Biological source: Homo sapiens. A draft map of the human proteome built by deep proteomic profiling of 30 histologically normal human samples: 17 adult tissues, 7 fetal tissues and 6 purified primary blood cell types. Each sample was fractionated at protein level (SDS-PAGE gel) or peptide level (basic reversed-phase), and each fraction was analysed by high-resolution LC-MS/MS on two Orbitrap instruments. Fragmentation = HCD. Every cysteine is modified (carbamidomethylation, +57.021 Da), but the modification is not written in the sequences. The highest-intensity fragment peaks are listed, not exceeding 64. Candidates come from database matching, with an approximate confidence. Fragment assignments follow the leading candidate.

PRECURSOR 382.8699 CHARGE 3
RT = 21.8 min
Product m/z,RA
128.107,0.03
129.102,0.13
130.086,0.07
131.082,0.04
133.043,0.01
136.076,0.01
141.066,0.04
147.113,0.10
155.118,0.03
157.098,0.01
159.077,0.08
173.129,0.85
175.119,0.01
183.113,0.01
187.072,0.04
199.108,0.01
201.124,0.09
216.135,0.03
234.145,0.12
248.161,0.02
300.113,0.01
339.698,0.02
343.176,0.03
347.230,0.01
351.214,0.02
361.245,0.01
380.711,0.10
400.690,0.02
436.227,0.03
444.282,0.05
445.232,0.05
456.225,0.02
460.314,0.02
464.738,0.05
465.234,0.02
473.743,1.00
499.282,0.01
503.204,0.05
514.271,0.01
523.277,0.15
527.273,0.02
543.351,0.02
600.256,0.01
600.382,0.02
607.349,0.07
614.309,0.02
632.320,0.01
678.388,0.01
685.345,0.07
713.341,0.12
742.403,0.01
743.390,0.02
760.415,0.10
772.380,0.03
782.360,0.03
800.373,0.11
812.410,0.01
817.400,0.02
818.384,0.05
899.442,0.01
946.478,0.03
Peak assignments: 147.113 [y1]; 234.145 [y2]; 347.230 [y3]; 444.282 [y4]; 600.382 [y5]; 760.415 [y6]; 380.711 [y6^2]; 445.232 [y7^2]; 946.478 [y8]; 473.743 [y8^2]; 523.277 [y9^2]; 201.124 [b2]; 800.373 [b7]; 400.690 [b7^2]; 129.102 [y1-H2O]; 130.086 [y1-NH3]; 216.135 [y2-H2O]; 742.403 [y6-H2O]; 743.390 [y6-NH3]; 436.227 [y7-H2O^2]; 464.738 [y8-H2O^2]; 465.234 [y8-NH3^2]; 514.271 [y9-H2O^2]; 183.113 [b2-H2O]; 782.360 [b7-H2O]; 173.129 [a2]; 772.380 [a7]; 157.098 [int. VG]; 159.077 [int. GE-CO]; 187.072 [int. GE]; 503.204 [int. GECR]; 527.273 [int. CRPL]; 133.043 [immonium C(cam)]
Candidate sequences:
* TVGECRPLSK, probability 0.99
Modified residues: only the fixed ones
Monoisotopic mass: 1145.5863 Da
Mass error: +1.4 ppm
Protein match: Small ribosomal subunit protein uS17 (RPS11, P62280)
Location: 127-136
Order not fixed by the main ion series: none